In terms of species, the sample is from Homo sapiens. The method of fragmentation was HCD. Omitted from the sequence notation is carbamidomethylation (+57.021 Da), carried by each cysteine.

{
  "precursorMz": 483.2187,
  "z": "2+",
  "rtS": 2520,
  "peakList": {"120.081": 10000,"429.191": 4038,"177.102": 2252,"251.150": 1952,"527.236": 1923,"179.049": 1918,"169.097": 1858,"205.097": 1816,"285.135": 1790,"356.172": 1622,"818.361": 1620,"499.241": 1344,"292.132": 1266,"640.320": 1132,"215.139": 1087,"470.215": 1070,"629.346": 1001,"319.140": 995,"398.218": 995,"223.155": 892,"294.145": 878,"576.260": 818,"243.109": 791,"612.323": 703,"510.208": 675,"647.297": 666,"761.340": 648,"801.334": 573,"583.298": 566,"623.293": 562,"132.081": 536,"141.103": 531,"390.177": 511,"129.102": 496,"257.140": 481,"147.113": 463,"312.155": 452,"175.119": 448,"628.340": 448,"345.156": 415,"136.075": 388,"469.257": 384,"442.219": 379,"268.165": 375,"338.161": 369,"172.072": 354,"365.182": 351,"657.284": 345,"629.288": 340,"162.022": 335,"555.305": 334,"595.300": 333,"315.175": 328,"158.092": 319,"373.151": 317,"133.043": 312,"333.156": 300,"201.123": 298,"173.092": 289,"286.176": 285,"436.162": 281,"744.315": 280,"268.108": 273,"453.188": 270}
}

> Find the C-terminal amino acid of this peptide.
Residue: cysteine (C).

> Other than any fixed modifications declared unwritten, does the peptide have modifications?
No, there is none to report.

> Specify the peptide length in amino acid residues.
The peptide is 8 residues long.

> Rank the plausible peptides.
FGNAFHLC, probability 99%

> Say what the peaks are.
120.081 F immonium
429.191 y3
177.102 a2
251.150 internal-HL
179.049 y1
205.097 b2
285.135 internal-FH
356.172 internal-AFH
818.361 y7
292.132 y2
470.215 internal-NAFH
319.140 b3
398.218 internal-FHL
223.155 internal-HL-CO
576.260 y4
243.109 internal-GNA
647.297 y5
761.340 y6
801.334 y7-NH3
390.177 b4
257.140 internal-FH-CO
469.257 internal-AFHL
172.072 internal-GN
657.284 b6-NH3
373.151 b4-NH3
133.043 C(cam) immonium
333.156 internal-NAF
744.315 y6-NH3

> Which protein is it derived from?
Pre-mRNA-processing-splicing factor 8 (PRPF8, Q6P2Q9), residues 540 to 547.

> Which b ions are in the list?
b2, b3 and b4.